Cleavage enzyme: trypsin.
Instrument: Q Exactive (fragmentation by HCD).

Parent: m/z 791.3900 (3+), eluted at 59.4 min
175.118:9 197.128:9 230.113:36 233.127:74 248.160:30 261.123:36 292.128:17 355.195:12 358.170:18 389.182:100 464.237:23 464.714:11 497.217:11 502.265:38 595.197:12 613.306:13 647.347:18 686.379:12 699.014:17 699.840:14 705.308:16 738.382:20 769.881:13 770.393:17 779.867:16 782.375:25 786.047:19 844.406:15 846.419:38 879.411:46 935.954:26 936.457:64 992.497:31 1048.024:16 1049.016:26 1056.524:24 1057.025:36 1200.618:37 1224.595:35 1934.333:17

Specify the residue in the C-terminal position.
Lysine [K].

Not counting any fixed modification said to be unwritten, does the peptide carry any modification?
No, none to report.

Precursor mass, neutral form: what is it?
Result 2371.148 Da; calc: (m/z − 1.00728) × 3.

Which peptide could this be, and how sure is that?
PYQLIAQDNEPEKPVADSETK - 99%

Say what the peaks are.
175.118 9 none
197.128 9 internal PV
230.113 36 none
233.127 74 a2
248.160 30 y2
261.123 36 b2
292.128 17 internal YQ
355.195 12 internal PEK
358.170 18 none
389.182 100 b3
464.237 23 y4
464.714 11 none
497.217 11 none
502.265 38 b4
595.197 12 none
613.306 13 none
647.347 18 none
686.379 12 none
699.014 17 none
699.840 14 none
705.308 16 none
738.382 20 none
769.881 13 none
770.393 17 none
779.867 16 y14++
782.375 25 none
786.047 19 none
844.406 15 none
846.419 38 y8
879.411 46 y16++
935.954 26 y17++
936.457 64 none
992.497 31 y18++
1048.024 16 none
1049.016 26 none
1056.524 24 y19++
1057.025 36 y19++ isotope
1200.618 37 y11
1224.595 35 none
1934.333 17 none